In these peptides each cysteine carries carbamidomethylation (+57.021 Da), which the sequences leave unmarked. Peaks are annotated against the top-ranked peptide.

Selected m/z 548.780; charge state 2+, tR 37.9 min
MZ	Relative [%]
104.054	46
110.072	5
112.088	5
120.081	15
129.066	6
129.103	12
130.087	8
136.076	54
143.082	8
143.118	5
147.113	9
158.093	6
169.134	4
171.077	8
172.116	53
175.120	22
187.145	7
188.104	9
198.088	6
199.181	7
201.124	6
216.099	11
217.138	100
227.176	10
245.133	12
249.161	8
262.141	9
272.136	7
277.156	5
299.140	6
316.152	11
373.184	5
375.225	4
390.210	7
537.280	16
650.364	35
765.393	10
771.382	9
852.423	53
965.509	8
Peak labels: 104.054: imm. M, 112.088: imm. R-NH3, 120.081: imm. F, 158.093: y1-NH3, 175.120: y1, 188.104: internal TN-CO, 198.088: internal TN-H2O, 201.124: internal LS, 216.099: internal TN, 217.138: a2, 245.133: b2, 272.136: y2-NH3, 316.152: internal LSD, 373.184: y3-NH3, 390.210: y3, 537.280: y4, 650.364: y5, 765.393: y6, 852.423: y7, 965.509: y8
Ranked matches: {"MLSDLFTNR": "99%"}
Elemental formula: C47H77N13O15S
Intensity explained: 62%
Backbone bonds with an ion: 7 of 8
Measured neutral mass: 1095.545 Da
Peptide ends: one end was not made by the enzyme
Order not shown by the fragments: T7-N8

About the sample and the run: Taxon: Equus caballus. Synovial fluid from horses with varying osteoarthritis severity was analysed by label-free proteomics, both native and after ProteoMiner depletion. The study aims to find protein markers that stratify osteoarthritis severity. Conditions of this sample: material: synovial fluid; extract: native (no depletion). Protein cleavage by trypsin. The instrument was Q Exactive.